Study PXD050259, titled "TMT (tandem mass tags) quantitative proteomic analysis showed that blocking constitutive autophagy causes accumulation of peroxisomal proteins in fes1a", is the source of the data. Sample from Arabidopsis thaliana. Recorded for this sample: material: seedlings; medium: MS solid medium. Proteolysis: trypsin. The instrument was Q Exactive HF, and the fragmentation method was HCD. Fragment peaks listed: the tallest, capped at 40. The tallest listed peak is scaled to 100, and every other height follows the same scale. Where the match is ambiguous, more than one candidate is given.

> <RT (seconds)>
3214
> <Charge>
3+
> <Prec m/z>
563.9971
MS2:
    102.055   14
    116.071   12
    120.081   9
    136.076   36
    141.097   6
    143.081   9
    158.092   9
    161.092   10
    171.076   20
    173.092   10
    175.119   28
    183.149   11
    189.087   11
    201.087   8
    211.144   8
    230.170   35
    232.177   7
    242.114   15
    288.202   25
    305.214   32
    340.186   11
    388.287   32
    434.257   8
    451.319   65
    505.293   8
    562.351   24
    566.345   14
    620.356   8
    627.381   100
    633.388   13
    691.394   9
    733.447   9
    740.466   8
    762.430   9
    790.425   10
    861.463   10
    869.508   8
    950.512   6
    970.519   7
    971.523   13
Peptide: STAEK(+304.21)EIPIELR
Est. probability: 0.99
Chemical formula: C68[13C]7H129N17[15N]2O24
Calculated mass: 1688.9633 Da
Bonds covered: 6 of 11
Taxon: Arabidopsis thaliana
Precursor neutral mass: 1688.969 Da
Peak labels: 102.055 is immonium E; 158.092 is y1-NH3+; 161.092 is a2+; 171.076 is b2-H2O+; 175.119 is y1+; 189.087 is b2+; 242.114 is b3-H2O+; 288.202 is y2+; 305.214 is intact tag; 340.186 is internal-EIP; 627.381 is y5+; 633.388 is internal-AEK(+304.21); 691.394 is internal-EK(+304.21)E; 740.466 is y6+; 762.430 is internal-AEK(+304.21)E; 869.508 is y7+; 950.512 is b6+